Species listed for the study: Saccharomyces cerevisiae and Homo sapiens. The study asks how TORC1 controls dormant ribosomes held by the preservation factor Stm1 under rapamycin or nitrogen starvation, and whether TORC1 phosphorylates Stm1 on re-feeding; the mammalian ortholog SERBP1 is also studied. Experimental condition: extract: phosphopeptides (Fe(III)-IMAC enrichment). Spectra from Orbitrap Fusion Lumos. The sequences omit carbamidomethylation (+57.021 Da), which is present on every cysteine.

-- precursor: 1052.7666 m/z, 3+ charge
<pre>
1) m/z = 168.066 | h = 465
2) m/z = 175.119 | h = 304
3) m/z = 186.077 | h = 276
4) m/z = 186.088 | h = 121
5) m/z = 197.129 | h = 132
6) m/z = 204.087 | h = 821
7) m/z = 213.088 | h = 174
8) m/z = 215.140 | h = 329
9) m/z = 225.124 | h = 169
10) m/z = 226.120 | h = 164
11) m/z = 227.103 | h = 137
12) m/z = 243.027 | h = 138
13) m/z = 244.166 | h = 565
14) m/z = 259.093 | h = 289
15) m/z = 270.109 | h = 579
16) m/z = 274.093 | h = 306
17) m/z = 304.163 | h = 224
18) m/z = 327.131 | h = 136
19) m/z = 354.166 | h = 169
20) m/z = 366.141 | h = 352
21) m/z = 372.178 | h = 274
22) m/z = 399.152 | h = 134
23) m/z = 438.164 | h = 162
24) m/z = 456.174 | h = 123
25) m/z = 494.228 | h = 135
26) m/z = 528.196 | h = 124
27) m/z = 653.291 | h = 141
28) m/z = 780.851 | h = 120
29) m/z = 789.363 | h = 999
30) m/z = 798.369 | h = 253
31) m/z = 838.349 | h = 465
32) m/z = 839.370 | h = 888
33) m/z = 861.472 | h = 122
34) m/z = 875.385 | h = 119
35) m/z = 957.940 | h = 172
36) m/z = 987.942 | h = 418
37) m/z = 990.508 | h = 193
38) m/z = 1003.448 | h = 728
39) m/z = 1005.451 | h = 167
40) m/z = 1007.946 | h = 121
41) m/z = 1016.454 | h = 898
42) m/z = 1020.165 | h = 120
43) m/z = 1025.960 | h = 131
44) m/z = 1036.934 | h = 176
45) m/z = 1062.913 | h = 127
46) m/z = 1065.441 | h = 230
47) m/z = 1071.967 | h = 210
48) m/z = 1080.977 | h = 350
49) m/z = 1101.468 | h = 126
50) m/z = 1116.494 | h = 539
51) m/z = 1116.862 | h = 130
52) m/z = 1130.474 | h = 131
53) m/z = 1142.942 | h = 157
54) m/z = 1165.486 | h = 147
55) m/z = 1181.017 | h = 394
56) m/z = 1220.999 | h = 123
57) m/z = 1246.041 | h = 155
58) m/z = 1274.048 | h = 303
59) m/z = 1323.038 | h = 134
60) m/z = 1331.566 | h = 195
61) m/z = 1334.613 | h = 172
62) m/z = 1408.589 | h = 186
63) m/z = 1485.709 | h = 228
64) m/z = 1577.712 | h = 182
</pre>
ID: ELGPDGEEAEGPGAGDGPPRS[+79.9663]FDWGYEER (confidence 0.99)
Formula: C132H187N36O53P
Error: -0.1 ppm
Intensity explained: 57%
Bond coverage: 10 of 28
Residues the ladder does not order: E1-D5, G6-E8, A9-E10, P12-D16, G17-S21, F22-D23, G25-E27
Marked peaks:
<pre>
1) m/z = 168.066 | h = 465 | label = unassigned
2) m/z = 175.119 | h = 304 | label = y1
3) m/z = 186.077 | h = 276 | label = unassigned
4) m/z = 186.088 | h = 121 | label = internal-GAG
5) m/z = 197.129 | h = 132 | label = unassigned
6) m/z = 204.087 | h = 821 | label = unassigned
7) m/z = 213.088 | h = 174 | label = internal-PD
8) m/z = 215.140 | h = 329 | label = a2
9) m/z = 225.124 | h = 169 | label = b2-H2O
10) m/z = 226.120 | h = 164 | label = internal-PGA
11) m/z = 227.103 | h = 137 | label = unassigned
12) m/z = 243.027 | h = 138 | label = unassigned
13) m/z = 244.166 | h = 565 | label = unassigned
14) m/z = 259.093 | h = 289 | label = internal-EE
15) m/z = 270.109 | h = 579 | label = internal-GPD
16) m/z = 274.093 | h = 306 | label = unassigned
17) m/z = 304.163 | h = 224 | label = y2
18) m/z = 327.131 | h = 136 | label = internal-GPDG
19) m/z = 354.166 | h = 169 | label = unassigned
20) m/z = 366.141 | h = 352 | label = unassigned
21) m/z = 372.178 | h = 274 | label = unassigned
22) m/z = 399.152 | h = 134 | label = internal-PDGE
23) m/z = 438.164 | h = 162 | label = unassigned
24) m/z = 456.174 | h = 123 | label = unassigned
25) m/z = 494.228 | h = 135 | label = b5-H2O
26) m/z = 528.196 | h = 124 | label = internal-PDGEE
27) m/z = 653.291 | h = 141 | label = y5
28) m/z = 780.851 | h = 120 | label = unassigned
29) m/z = 789.363 | h = 999 | label = y13-H3PO4 2+
30) m/z = 798.369 | h = 253 | label = unassigned
31) m/z = 838.349 | h = 465 | label = y13 2+
32) m/z = 839.370 | h = 888 | label = y6
33) m/z = 861.472 | h = 122 | label = unassigned
34) m/z = 875.385 | h = 119 | label = y15-H3PO4 2+
35) m/z = 957.940 | h = 172 | label = unassigned
36) m/z = 987.942 | h = 418 | label = y18-H3PO4 2+
37) m/z = 990.508 | h = 193 | label = unassigned
38) m/z = 1003.448 | h = 728 | label = unassigned
39) m/z = 1005.451 | h = 167 | label = unassigned
40) m/z = 1007.946 | h = 121 | label = unassigned
41) m/z = 1016.454 | h = 898 | label = y19-H3PO4 2+
42) m/z = 1020.165 | h = 120 | label = unassigned
43) m/z = 1025.960 | h = 131 | label = unassigned
44) m/z = 1036.934 | h = 176 | label = y18 2+
45) m/z = 1062.913 | h = 127 | label = unassigned
46) m/z = 1065.441 | h = 230 | label = y19 2+
47) m/z = 1071.967 | h = 210 | label = unassigned
48) m/z = 1080.977 | h = 350 | label = y20-H3PO4 2+
49) m/z = 1101.468 | h = 126 | label = y8
50) m/z = 1116.494 | h = 539 | label = y21-H3PO4 2+
51) m/z = 1116.862 | h = 130 | label = unassigned
52) m/z = 1130.474 | h = 131 | label = unassigned
53) m/z = 1142.942 | h = 157 | label = unassigned
54) m/z = 1165.486 | h = 147 | label = y21 2+
55) m/z = 1181.017 | h = 394 | label = y22-H3PO4 2+
56) m/z = 1220.999 | h = 123 | label = y22-H2O 2+
57) m/z = 1246.041 | h = 155 | label = unassigned
58) m/z = 1274.048 | h = 303 | label = y24-H3PO4 2+
59) m/z = 1323.038 | h = 134 | label = y24 2+
60) m/z = 1331.566 | h = 195 | label = y25-H3PO4 2+
61) m/z = 1334.613 | h = 172 | label = unassigned
62) m/z = 1408.589 | h = 186 | label = y27-H3PO4 2+
63) m/z = 1485.709 | h = 228 | label = unassigned
64) m/z = 1577.712 | h = 182 | label = y13-H3PO4
</pre>